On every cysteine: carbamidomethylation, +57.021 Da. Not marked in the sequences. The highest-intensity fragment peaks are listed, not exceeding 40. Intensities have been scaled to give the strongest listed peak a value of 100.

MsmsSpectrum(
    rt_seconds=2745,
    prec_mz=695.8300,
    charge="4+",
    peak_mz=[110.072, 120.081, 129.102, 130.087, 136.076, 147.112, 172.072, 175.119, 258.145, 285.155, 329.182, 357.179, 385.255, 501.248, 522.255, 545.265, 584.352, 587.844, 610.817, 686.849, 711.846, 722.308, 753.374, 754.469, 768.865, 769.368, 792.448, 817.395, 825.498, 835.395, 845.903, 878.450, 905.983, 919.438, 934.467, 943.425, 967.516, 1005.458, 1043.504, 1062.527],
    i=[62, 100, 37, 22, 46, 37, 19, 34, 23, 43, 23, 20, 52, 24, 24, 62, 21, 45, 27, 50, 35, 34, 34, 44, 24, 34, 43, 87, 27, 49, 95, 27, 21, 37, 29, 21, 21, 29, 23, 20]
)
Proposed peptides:
1. NGLAAGTGQGDFGPNSDGSFHASSSLTVK at M+1 (very likely)
PTMs: none; Molecular formula: C117H179N35O44; Monoisotopic mass: 2778.2845 Da; Matched intensity: 53%; Protein's organism: Homo sapiens; Residues the ladder does not order: N1-G2, A4-Q9, G10-D11, S16-D17, G18-H21, A22-V28
Peak identities: 110.072 = Imm-H, 120.081 = Imm-F, 129.102 = y1-H2O, 130.087 = y1-NH3, 147.112 = y1, 172.072 = b2, 285.155 = b3, 545.265 = y16 3+, 610.817 = y12 2+, 711.846 = y14 2+, 768.865 = y15 2+, 769.368 = y15 2+ isotope, 792.448 = y8, 817.395 = y16 2+, 845.903 = y17 2+, 919.438 = y18 2+, 1005.458 = y20 2+

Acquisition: organism=Homo sapiens. Proteolytic enzyme: trypsin. Precursors were fragmented using HCD.